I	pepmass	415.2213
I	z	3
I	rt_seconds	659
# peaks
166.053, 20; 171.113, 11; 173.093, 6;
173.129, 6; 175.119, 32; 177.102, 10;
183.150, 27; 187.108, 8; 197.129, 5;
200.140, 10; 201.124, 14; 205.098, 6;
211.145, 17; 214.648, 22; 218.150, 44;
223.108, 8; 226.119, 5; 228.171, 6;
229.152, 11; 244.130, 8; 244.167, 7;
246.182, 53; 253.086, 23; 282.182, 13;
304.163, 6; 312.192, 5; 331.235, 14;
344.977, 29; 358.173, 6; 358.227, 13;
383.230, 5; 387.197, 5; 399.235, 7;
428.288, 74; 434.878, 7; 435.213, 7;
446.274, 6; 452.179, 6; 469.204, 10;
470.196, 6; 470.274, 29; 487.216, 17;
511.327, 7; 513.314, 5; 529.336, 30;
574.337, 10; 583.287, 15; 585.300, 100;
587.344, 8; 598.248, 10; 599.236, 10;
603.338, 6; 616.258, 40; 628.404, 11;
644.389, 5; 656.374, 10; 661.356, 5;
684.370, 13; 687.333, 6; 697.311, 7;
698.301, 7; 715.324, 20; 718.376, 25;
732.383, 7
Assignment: KDNEEVTPIAK
Match confidence: very strong, 99%
PTMs: none
Share of listed intensity explained: 40%
Cleavages seen: 8 of 10
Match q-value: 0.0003
Measured neutral mass: 1242.642 Da
Peak labels: {"218.150": "y2", "331.235": "y3", "428.288": "y4", "214.648": "y4^2", "529.336": "y5", "628.404": "y6", "244.130": "b2", "358.173": "b3", "487.216": "b4", "616.258": "b5", "715.324": "b6", "200.140": "y2-H2O", "201.124": "y2-NH3", "511.327": "y5-H2O", "226.119": "b2-H2O", "469.204": "b4-H2O", "598.248": "b5-H2O", "599.236": "b5-NH3", "697.311": "b6-H2O", "698.301": "b6-NH3", "687.333": "a6", "282.182": "int PIA", "312.192": "int TPI", "383.230": "int TPIA"}

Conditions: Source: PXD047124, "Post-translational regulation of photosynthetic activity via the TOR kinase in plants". The biological material was derived from Nicotiana benthamiana. The sample: material: leaf; treatment: vehicle (DMSO). The digest was prepared with trypsin. Instrument = Q Exactive; fragmentation = HCD.